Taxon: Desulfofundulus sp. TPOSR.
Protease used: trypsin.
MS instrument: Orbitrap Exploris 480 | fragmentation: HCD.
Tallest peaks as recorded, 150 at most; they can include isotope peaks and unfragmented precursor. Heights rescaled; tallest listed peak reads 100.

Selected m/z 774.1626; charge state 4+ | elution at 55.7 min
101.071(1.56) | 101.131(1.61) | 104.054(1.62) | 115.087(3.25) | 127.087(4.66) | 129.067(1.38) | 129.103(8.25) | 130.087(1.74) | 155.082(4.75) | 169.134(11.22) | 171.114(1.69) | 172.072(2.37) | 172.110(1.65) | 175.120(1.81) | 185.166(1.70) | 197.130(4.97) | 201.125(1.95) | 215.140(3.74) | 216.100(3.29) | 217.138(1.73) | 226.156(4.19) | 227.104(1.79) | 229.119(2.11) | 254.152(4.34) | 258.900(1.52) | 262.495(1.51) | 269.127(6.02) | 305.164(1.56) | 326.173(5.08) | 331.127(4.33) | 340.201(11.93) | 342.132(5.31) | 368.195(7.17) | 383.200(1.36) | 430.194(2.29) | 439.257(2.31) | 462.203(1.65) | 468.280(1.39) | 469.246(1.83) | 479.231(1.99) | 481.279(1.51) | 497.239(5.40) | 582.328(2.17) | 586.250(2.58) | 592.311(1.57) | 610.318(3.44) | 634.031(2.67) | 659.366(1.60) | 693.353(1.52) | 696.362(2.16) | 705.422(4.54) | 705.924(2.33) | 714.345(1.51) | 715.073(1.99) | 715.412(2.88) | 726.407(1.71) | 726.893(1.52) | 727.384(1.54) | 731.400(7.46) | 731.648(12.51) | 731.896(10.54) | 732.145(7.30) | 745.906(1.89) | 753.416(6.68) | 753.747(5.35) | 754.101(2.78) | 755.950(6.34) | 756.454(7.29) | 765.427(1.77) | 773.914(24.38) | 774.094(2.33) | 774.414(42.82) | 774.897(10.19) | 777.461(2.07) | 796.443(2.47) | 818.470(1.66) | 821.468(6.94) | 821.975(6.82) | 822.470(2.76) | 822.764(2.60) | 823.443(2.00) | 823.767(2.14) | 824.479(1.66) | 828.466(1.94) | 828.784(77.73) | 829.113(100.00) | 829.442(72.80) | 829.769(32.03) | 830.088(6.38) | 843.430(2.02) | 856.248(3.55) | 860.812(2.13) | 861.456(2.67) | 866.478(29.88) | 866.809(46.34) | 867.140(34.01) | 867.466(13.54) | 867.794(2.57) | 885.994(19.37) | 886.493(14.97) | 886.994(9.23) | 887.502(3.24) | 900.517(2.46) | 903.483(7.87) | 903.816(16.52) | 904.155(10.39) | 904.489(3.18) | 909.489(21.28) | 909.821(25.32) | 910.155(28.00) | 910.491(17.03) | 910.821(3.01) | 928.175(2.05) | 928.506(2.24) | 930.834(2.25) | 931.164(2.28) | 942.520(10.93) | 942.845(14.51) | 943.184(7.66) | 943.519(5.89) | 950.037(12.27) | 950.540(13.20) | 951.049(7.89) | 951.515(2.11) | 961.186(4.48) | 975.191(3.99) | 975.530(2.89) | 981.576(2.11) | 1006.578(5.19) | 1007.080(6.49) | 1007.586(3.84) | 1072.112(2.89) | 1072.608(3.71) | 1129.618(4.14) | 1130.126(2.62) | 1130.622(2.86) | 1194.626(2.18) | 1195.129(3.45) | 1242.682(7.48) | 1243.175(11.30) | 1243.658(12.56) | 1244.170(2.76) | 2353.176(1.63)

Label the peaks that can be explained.
175.120: y1 +R
705.422: y12 2+
755.950: y13 2+ +T
821.468: y14 2+ +M
885.994: y15 2+ +E
950.037: y16 2+ +K
1006.578: y17 2+ +L
1072.112: y18 2+ +M
715.073: y18 3+
1129.618: y19 2+ +D
753.416: y19 3+
796.443: y20 3+ +E
1242.682: y21 2+ +P
828.784: y21 3+
866.478: y22 3+ +L
909.489: y23 3+ +E
942.520: y24 3+ +V
731.400: y25 4+ +P
172.072: b3 +GGG
269.127: b4 +P
368.195: b5 +V
497.239: b6 +E
610.318: b7 +L
2353.176: b22
981.576: y8-NH3
479.231: b6-H2O
592.311: b7-H2O
340.201: a5
469.246: a6
582.328: a7
127.087: internal-GP-CO
155.082: internal-GP
169.134: internal-PV-CO
197.130: internal-PV
201.125: internal-LS
227.104: internal-PE
229.119: internal-VE
254.152: internal-GPV
326.173: internal-PVE
342.132: internal-PED
439.257: internal-PVEL
101.071: immonium Q
104.054: immonium M
705.924: y12 2+ iso1
715.412: y18 3+ iso1
731.648: y25 4+ iso1
731.896: y25 4+ iso2
732.145: y25 4+ iso3
753.747: y19 3+ iso1
756.454: y13 2+ iso1
821.975: y14 2+ iso1
822.470: y14 2+ iso2
829.113: y21 3+ iso1
829.442: y21 3+ iso2
866.809: y22 3+ iso1
867.140: y22 3+ iso2
886.493: y15 2+ iso1
886.994: y15 2+ iso2
887.502: y15 2+ iso3
909.821: y23 3+ iso1
910.155: y23 3+ iso2
910.491: y23 3+ iso3
950.540: y16 2+ iso1
951.049: y16 2+ iso2
1007.080: y17 2+ iso1
1007.586: y17 2+ iso2
1072.608: y18 2+ iso1
1130.126: y19 2+ iso1
1130.622: y19 2+ iso2
1243.175: y21 2+ iso1

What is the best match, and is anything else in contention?
GGGPVELPEDMLKEMTGQLIAWRLPLSR
P(correct): 0.99